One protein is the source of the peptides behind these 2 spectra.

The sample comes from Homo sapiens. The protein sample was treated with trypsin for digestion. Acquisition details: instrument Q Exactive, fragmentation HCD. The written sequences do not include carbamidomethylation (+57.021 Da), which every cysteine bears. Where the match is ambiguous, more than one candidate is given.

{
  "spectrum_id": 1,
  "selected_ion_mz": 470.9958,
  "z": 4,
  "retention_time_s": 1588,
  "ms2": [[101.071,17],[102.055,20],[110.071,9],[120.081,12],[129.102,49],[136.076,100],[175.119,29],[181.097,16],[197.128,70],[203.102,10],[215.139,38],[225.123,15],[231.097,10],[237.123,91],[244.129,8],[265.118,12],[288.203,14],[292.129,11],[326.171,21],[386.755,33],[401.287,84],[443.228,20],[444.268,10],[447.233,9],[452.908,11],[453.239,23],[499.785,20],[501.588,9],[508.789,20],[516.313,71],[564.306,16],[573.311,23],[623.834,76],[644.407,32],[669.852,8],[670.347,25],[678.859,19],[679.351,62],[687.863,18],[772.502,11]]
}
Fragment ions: y1 +R (175.12); y2 +L (288.20); y3 +L (401.29); y4 +N(+0.98) (516.31); y5 +K (644.41); y6 +K (772.50); y6^2+ (386.76); y7^2+ +D (444.27); y8^2+ +E (508.79); y9^2+ +E (573.31); y10^2+ +T (623.83); y11^2+ +Q (687.86); y8-H2O^2+ (499.79); y9-H2O^2+ (564.31); y11-H2O^2+ (678.86); y11-NH3^2+ (679.35); b2-H2O (225.12); b3-H2O (326.17); a1 (102.06); a2 (215.14); int. TE-CO (203.10); int. TE (231.10); int. TY-CO (237.12); int. DK (244.13); int. TY (265.12); int. YQ (292.13); Imm-Q (101.07); Imm-Y (136.08)
Possible identities:
1. ELTYQTEEDKKN(+0.98)LLR (confident, 99%)

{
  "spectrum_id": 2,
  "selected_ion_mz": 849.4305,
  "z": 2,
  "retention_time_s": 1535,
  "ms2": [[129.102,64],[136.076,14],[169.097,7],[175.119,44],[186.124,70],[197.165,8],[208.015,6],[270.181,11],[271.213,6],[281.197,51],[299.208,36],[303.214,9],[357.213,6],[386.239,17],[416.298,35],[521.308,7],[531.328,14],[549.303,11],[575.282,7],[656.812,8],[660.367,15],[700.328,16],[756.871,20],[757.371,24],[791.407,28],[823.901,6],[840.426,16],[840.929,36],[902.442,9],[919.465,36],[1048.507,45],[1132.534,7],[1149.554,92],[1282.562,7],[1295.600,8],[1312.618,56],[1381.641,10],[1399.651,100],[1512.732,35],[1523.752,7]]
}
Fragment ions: y1 +R (175.12); y2 +K (303.21); y3 +L (416.30); y4 +D (531.33); y5 +E (660.37); y6 +M (791.41); y7 +Q (919.47); y8 +Q(+0.98) (1048.51); y9 +T (1149.55); y9^2+ (575.28); y10 +Y (1312.62); y10^2+ (656.81); y11 +S (1399.65); y11^2+ (700.33); y12 +L (1512.73); y12^2+ (756.87); b2 +GK (186.12); b3 +L (299.21); b4 +S (386.24); b5 +Y (549.30); b11 (1282.56); b13 +LK (1523.75); y7-NH3 (902.44); y9-NH3 (1132.53); y10-NH3 (1295.60); y11-H2O (1381.64); b2-NH3 (169.10); b3-H2O (281.20); a3 (271.21); a5 (521.31); prec-H2O^2+ (840.43); int. DLK (357.21); Imm-Y (136.08); y12^2+ iso1 (757.37)
Possible identities:
1. GKLSYTQ(+0.98)QMEDLKR (confident, 98%)

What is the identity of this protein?
Myosin-6 (MYH6, P13533).